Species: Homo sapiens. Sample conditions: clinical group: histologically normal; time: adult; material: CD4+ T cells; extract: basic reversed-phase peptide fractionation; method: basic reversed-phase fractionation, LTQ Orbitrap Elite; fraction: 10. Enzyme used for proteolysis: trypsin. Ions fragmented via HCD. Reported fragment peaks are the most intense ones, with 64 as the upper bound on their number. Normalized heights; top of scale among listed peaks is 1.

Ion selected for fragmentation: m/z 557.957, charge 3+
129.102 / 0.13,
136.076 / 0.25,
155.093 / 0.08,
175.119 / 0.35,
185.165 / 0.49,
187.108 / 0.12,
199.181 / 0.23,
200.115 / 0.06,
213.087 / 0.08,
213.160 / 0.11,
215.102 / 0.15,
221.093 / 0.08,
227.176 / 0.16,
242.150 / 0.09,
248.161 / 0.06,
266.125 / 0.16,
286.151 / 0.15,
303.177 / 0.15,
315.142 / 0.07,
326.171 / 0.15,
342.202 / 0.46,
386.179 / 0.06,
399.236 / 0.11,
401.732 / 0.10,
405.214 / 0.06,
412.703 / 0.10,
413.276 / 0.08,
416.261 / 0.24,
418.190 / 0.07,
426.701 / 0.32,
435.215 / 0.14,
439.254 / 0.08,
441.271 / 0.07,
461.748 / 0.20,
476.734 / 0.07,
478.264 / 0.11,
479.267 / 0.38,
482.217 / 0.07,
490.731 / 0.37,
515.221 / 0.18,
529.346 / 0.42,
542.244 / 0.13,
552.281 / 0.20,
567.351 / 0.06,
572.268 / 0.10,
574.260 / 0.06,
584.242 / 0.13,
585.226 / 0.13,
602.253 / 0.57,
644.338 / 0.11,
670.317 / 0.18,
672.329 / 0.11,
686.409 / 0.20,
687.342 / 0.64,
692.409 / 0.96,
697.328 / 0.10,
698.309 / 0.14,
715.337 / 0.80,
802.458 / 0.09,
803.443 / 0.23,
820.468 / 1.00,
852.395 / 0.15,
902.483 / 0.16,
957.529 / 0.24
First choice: (+43.01)-RDAESIHQYLLQR
Confidence in the match: confident
Runners-up: -
Molecular formula: C71H114N24O23
Monoisotopic mass: 1670.8489 Da
Backbone bonds with an ion: 12 of 12
From protein: Puromycin-sensitive aminopeptidase (NPEPPS, P55786)
Residues: 900-912
Stretches of unproven order: none
Annotation:
imm. Y: 136.076
y1: 175.119
int(LL-CO): 199.181
b1: 200.115
int(LL): 227.176
int(LQ): 242.150
int(HQ): 266.125
y2-NH3: 286.151
y2: 303.177
b2: 315.142
b3: 386.179
y3-NH3: 399.236
int(QYL): 405.214
y3: 416.261
b7-NH3++: 418.190
b7++: 426.701
y7++: 479.267
b8-NH3++: 482.217
b8++: 490.731
b4: 515.221
y4: 529.346
parent-NH3+++: 552.281
b9++: 572.268
a5: 574.260
b5-H2O: 584.242
b5-NH3: 585.226
b5: 602.253
a6: 687.342
y5: 692.409
b6-H2O: 697.328
b6-NH3: 698.309
b6: 715.337
y6-NH3: 803.443
y6: 820.468
b7: 852.395
y7: 957.529